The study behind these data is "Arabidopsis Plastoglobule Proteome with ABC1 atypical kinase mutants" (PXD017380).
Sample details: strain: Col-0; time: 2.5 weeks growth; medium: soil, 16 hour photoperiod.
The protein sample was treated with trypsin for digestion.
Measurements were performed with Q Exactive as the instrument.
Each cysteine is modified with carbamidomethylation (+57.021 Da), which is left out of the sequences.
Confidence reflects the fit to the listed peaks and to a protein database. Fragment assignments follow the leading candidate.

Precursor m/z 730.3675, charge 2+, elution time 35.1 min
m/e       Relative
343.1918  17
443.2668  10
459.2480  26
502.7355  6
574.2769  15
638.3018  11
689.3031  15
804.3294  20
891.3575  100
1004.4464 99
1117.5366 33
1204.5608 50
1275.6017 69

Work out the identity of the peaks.
y_3 at 459.2480, y_4 at 574.2769, y_5 at 689.3031, y_6 at 804.3294, y_7 at 891.3575, y_8 at 1004.4464, y_9 at 1117.5366, y_10 at 1204.5608, y_11 at 1275.6017, y_11^2+ at 638.3018

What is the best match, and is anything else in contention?
AIASLLSDDDHFR
ID confidence: very high

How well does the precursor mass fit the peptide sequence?
The expected m/z is 730.3624, making the error +6.9 ppm.

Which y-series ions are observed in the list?
y3, y4, y5, y6, y7, y8, y9, y10 and y11.